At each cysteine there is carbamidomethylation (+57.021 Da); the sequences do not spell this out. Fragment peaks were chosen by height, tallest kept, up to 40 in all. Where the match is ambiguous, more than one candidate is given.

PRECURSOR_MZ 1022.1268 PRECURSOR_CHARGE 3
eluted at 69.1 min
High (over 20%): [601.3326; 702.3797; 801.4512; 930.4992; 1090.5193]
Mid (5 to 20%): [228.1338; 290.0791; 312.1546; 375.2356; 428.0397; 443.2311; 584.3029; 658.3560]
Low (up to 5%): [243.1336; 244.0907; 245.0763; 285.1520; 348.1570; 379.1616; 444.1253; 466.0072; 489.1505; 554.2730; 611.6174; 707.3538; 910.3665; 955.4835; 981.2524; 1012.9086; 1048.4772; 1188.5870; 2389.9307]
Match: IM(+15.99)SLEESLEYLNEDEYCEVTPESIR (prob. 90%)
Molecular formula: C130H202N30O51S2 | Matched intensity: 81% | Cleavages seen: 8 of 24 | Measured neutral mass: 3063.359 Da | Order not shown by the fragments: I1-S3, L4-E9, Y10-Y16, P21-E22, S23-R25
Labelled peaks: 375.2356 (y(3) +SIR), 601.3326 (y(5) +PE), 702.3797 (y(6) +T), 801.4512 (y(7) +V), 930.4992 (y(8) +E), 1090.5193 (y(9) +C), 348.1570 (b(3) +IM(+15.99)S), 1048.4772 (b(9)), 584.3029 (y(5)-NH3), 443.2311 (b(4)-H2O), 228.1338 (LN internal), 243.1336 (LE internal), 245.0763 (ED internal), 290.0791 (CE internal)

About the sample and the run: Enzyme: trypsin.